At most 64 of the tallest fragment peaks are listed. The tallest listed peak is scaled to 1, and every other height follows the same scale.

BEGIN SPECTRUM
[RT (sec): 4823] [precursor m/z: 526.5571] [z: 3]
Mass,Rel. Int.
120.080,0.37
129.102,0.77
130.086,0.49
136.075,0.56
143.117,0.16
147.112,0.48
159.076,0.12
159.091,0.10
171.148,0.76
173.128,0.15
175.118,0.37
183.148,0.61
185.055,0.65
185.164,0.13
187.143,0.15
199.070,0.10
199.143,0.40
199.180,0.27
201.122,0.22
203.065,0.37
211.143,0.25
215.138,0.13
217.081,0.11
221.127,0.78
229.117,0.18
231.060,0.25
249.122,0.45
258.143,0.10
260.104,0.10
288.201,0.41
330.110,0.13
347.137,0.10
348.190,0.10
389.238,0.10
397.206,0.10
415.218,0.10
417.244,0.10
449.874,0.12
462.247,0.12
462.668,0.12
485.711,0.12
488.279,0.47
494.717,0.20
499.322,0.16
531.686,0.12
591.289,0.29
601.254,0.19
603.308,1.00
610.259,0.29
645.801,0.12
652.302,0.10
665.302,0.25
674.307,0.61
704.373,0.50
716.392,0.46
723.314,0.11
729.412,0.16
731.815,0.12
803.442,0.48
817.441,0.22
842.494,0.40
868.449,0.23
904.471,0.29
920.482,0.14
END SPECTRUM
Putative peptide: DDGGSEITNYVLEK and a calcium ion in place of two protons (+37.947 Da), position not fixed by the fragments (0.40)
Annotation: 129.10 [y1-H2O] | 130.09 [y1-NH3] | 136.08 [imm Y] | 147.11 [y1] | 203.07 [a2] | 231.06 [b2] | 258.14 [y2-H2O] | 389.24 [y3] | 449.87 [y12^3+] | 645.80 [y11^2+] | 665.30 [y12-H2O^2+] | 674.31 [y12^2+] | 723.31 [y13-NH3^2+] | 731.82 [y13^2+]

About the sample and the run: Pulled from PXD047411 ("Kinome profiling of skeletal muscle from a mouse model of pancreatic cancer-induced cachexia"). The sample under study is from Mus musculus. Experimental condition: strain: C57BL/6J; material: quadriceps muscle; extract: multiplexed kinase inhibitor bead enrichment. Digestion enzyme: trypsin. The instrument in this experiment was Q Exactive HF; ions were fragmented by HCD.